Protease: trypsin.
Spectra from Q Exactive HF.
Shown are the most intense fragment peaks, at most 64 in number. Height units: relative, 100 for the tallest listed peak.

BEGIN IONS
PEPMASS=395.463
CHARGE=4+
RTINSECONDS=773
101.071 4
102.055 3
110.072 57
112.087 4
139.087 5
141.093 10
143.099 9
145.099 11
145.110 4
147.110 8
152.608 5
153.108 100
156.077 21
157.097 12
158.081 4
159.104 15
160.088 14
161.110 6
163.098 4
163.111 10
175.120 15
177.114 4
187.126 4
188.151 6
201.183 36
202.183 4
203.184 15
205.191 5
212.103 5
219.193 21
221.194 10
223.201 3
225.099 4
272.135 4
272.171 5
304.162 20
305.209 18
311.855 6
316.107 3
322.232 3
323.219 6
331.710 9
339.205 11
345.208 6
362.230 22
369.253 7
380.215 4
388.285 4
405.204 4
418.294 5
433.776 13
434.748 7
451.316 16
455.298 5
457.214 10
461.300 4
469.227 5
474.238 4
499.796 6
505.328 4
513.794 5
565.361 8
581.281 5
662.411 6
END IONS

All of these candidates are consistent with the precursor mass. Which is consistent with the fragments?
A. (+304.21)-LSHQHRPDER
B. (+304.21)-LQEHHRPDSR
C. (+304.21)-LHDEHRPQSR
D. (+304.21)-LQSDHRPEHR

(+304.21)-LSHQHRPDER, option A. How many b and y ions match? 7 for A, 4 for B, 3 for C and 4 for D.

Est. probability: 95%
Peak identities: 110.072 [Imm-H] | 304.162 [y2] | 175.120 [y1] | 418.294 [b1] | 581.281 [y9^2] | 469.227 [y7^2] | 505.328 [b2] | 405.204 [y6^2] | 112.087 [Imm-R-17] | 101.071 [Imm-Q] | 102.055 [Imm-E]